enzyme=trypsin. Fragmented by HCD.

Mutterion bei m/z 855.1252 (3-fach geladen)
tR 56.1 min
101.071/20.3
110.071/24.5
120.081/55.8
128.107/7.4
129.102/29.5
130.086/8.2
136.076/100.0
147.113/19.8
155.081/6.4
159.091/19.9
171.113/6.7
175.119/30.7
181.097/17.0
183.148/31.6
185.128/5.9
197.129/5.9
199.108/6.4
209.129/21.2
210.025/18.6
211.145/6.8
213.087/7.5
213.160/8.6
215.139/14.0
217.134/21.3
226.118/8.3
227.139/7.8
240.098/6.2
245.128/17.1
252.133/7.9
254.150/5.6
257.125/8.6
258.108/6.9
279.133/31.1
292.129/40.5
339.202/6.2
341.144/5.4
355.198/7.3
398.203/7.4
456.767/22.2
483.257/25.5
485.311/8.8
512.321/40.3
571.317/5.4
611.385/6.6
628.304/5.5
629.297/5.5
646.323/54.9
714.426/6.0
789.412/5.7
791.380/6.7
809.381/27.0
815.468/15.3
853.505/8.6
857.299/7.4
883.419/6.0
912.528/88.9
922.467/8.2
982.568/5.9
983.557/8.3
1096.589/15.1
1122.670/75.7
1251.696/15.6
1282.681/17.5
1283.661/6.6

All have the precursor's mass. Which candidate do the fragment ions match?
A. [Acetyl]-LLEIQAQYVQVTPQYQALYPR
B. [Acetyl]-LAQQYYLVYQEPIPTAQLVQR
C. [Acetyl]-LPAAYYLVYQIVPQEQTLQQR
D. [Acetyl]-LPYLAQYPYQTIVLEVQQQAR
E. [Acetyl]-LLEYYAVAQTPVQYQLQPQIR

Answer: B
How many b and y ions does each candidate match? 1 for A, 13 for B, 2 for C, 1 for D and 1 for E.

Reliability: 0.99
Peak identities:
| m/z | ion |
|---|---|
| 101.071 | imm Q |
| 128.107 | a1 |
| 136.076 | imm Y |
| 171.113 | PT-CO internal |
| 175.119 | y1 |
| 181.097 | PT-H2O internal |
| 183.148 | PI-CO internal |
| 199.108 | PT internal |
| 209.129 | b2-H2O |
| 211.145 | PI internal |
| 213.160 | LV internal |
| 227.139 | b2 |
| 240.098 | QE-H2O internal |
| 257.125 | QQ internal |
| 258.108 | QE internal |
| 292.129 | QY internal |
| 355.198 | b3 |
| 398.203 | PTAQ internal |
| 456.767 | y8++ |
| 483.257 | b4 |
| 628.304 | b5-H2O |
| 629.297 | b5-NH3 |
| 646.323 | b5 |
| 714.426 | y6 |
| 791.380 | b6-H2O |
| 809.381 | b6 |
| 815.468 | y7 |
| 912.528 | y8 |
| 922.467 | b7 |
| 1122.670 | y10 |
| 1251.696 | y11 |